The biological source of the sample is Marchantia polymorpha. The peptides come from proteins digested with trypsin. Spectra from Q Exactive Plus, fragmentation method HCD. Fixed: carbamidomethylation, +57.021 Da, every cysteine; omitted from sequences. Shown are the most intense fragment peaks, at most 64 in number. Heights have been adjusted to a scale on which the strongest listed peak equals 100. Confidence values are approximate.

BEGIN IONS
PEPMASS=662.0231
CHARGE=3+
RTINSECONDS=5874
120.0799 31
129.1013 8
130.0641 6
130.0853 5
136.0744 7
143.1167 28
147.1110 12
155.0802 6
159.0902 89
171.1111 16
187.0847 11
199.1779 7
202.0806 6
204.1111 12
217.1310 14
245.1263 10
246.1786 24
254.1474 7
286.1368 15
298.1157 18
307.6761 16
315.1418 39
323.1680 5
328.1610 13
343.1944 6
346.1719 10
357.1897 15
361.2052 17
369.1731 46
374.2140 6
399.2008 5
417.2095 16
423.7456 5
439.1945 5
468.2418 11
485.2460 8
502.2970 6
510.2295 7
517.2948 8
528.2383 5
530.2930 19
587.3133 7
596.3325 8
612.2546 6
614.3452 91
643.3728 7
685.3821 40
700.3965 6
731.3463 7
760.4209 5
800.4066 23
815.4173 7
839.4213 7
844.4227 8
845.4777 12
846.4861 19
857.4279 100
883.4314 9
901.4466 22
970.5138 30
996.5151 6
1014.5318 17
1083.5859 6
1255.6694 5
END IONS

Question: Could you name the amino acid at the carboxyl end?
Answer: K, that is, lysine.

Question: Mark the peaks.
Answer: 147.11 = y1, 246.18 = y2, 361.21 = y3, 517.29 = y5, 614.35 = y6, 307.68 = y6 2+, 685.38 = y7, 343.19 = y7 2+, 800.41 = y8, 857.43 = y9, 970.51 = y10, 1083.59 = y11, 1255.67 = y13, 171.11 = b2, 357.19 = b3, 485.25 = b4, 901.45 = b8, 1014.53 = b9, 129.10 = y1-H2O, 130.09 = y1-NH3, 596.33 = y6-H2O, 839.42 = y9-H2O, 883.43 = b8-H2O, 996.52 = b9-H2O, 143.12 = a2, 155.08 = int PG, 217.13 = int PF-CO, 245.13 = int PF, 254.15 = int PGV, 286.14 = int LGD, 315.14 = int WQ, 328.16 = int PFT-H2O, 346.17 = int PFT, 369.17 = int PGVD, 417.21 = int PFTA, 468.24 = int PGVDV, 530.29 = int PFTAL, 643.37 = int PFTALL, 120.08 = imm(F), 159.09 = imm(W)

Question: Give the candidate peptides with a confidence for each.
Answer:
1) GLWQPFTALLGDAPGVDVK, probability 99%